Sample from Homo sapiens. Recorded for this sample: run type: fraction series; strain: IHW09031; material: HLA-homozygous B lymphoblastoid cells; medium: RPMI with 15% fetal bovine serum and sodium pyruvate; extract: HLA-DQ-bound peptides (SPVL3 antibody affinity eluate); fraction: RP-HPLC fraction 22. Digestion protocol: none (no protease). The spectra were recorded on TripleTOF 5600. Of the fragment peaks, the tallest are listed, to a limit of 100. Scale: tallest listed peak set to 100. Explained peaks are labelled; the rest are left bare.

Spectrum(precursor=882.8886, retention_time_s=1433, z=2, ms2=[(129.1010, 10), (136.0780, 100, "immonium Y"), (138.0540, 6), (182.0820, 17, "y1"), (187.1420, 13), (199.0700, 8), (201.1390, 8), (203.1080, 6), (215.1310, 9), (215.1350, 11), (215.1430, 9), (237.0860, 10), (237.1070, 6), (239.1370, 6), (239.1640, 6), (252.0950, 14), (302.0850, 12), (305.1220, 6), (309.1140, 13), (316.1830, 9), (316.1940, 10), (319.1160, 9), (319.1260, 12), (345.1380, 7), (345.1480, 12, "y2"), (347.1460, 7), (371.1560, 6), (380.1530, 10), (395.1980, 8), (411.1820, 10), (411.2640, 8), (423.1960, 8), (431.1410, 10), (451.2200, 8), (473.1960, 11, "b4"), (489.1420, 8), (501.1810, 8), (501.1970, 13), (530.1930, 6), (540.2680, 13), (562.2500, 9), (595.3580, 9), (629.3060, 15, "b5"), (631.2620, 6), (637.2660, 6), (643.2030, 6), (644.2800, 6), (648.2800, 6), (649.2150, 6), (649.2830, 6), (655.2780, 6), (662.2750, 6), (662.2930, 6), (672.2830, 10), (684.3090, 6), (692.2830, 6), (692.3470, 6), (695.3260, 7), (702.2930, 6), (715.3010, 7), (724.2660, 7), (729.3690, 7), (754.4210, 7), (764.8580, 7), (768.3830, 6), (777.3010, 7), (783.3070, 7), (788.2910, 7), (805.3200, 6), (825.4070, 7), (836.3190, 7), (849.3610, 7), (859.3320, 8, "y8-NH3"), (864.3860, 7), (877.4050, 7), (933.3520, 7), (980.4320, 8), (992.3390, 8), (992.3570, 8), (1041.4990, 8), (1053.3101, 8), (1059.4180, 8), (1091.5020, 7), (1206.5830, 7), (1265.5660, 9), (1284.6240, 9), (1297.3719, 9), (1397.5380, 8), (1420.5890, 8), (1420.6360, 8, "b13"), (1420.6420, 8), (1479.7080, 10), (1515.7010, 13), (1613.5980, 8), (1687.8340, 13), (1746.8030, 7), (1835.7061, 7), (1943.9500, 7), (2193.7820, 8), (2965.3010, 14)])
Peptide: KDNDRYPSGNCGLYY
Conf.: 90%
Not ruled out: nothing close
Modified residues: none | Calculated mass: 1763.7573 Da | Mass error: +3.0 ppm | Matched intensity: 18% | Backbone bonds with an ion: 4 of 14 | Source protein: Fibroleukin (FGL2, Q14314) | Residues: 361-375